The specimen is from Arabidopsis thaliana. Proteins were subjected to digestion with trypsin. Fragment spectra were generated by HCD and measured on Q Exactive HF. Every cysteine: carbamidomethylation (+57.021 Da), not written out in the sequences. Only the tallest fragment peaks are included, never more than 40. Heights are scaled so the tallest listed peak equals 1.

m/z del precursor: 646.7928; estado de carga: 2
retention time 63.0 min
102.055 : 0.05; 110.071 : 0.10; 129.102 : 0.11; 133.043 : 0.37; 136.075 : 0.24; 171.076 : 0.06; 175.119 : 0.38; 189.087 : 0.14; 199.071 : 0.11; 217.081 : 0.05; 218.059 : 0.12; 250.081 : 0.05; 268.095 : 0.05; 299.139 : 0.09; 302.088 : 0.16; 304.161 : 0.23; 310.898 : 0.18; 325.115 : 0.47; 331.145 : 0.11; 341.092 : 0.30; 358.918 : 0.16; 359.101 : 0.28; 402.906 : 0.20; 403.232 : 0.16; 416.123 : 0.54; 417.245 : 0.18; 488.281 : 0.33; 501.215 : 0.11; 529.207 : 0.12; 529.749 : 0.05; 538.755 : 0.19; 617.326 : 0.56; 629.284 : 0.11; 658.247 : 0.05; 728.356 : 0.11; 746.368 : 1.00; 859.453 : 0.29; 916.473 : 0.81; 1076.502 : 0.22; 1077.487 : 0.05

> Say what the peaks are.
102.055 = a1+; 133.043 = imm(C(cam)); 175.119 = y1+; 189.087 = a2+; 199.071 = b2-H2O+; 217.081 = b2+; 218.059 = int. CG; 304.161 = y2+; 331.145 = int. CGL; 359.101 = b3-H2O+; 416.123 = b4-H2O+; 417.245 = y3+; 488.281 = y4+; 529.207 = b5-H2O+; 529.749 = y9-H2O++; 538.755 = y9++; 617.326 = y5+; 658.247 = b6-H2O+; 728.356 = y6-H2O+; 746.368 = y6+; 859.453 = y7+; 916.473 = y8+; 1076.502 = y9+

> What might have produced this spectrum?
ESCGLEEALER
Confidence in the match: 99%

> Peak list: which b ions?
b2.

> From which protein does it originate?
Nucleotide exchange factor Fes1 domain-containing protein (AN1_LOCUS15560, A0A654FF51), residues 333 to 343 (not unique: other genes encoding it, 2).

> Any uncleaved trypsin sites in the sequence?
Count: 0.